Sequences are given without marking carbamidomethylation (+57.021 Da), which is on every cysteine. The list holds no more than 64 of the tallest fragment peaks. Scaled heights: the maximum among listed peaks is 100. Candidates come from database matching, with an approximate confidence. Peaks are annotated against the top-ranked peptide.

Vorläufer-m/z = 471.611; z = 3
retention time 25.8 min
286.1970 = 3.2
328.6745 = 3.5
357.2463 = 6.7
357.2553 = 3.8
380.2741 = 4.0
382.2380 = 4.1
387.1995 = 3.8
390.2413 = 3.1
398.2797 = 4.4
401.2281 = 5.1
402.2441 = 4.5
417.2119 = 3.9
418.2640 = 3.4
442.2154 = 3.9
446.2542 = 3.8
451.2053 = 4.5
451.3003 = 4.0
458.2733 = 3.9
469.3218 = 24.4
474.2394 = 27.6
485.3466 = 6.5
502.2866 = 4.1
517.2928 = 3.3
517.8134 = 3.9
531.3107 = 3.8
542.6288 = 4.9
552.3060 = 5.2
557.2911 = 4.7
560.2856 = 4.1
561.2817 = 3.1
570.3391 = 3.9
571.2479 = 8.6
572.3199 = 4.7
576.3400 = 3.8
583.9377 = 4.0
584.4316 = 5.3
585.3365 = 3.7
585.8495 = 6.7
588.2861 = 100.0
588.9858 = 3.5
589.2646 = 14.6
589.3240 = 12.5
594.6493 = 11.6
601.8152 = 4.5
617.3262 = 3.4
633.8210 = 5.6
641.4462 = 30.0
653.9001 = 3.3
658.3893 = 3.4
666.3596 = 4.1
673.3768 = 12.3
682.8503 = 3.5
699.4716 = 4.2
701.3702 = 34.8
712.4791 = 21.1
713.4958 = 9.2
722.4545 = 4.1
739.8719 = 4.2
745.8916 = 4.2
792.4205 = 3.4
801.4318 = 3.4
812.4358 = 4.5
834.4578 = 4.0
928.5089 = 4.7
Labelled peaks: 357.2463 [y(3)] | 387.1995 [int RTE] | 398.2797 [int GVKL] | 474.2394 [b(4)] | 485.3466 [y(4)] | 560.2856 [a(5)] | 571.2479 [b(5)-NH3] | 576.3400 [b(11)-H2O++] | 585.3365 [b(11)++] | 588.2861 [b(5)] | 641.4462 [y(6)] | 701.3702 [b(6)] | 712.4791 [y(7)] | 928.5089 [b(9)]
What it could be:
1. SRTENIAGVKLPK (confidence 99%)
Elemental formula: C61H109N19O19
Protein's organism: Arabidopsis thaliana
Measured neutral mass: 1411.811 Da
Order taken from the database: S1-E4, G8-V9, P12-K13

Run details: Origin (species): Arabidopsis thaliana. The sample: material: seedlings; time: 10 days; extract: anti-GFP immunoprecipitation. For digestion, trypsin was used. Mass spectrometer: timsTOF Pro. Fragmentation method: CID.